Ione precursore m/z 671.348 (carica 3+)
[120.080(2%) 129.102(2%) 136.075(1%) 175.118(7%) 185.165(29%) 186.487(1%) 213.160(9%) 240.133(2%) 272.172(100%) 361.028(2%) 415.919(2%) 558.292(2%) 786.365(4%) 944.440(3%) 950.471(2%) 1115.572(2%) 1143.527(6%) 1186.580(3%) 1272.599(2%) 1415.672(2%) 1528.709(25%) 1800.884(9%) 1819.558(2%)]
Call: LVGSLQDLEIQGDKEDPR
Assignment confidence: high
Modified residues: none
Molecular formula: C85H142N24O32
Intensity explained: 69%
Bonds covered: 5 of 17
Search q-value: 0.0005
Precursor neutral mass: 2011.022 Da
Residues the ladder does not order: L1-V2, G3-L8, E9-I10, Q11-D16
Ions assigned: {"y1": 175.12, "a2": 185.17, "b2": 213.16, "y2": 272.17, "y8": 944.44, "y10": 1186.58}

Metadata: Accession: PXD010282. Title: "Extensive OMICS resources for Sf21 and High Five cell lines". Species listed for the study: Spodoptera frugiperda and Trichoplusia ni. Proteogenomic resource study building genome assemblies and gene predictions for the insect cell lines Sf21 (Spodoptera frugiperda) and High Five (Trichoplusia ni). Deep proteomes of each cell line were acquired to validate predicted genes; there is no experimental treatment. Sample details: strain: High Five; material: cells; extract: tryptic peptides, high pH reversed-phase prefractionated; method: MaxQuant Andromeda peak list, HCD FTMS. For digestion, trypsin was used. Fragment m/z values are singly charged equivalents where a charge could be assigned, and as recorded otherwise.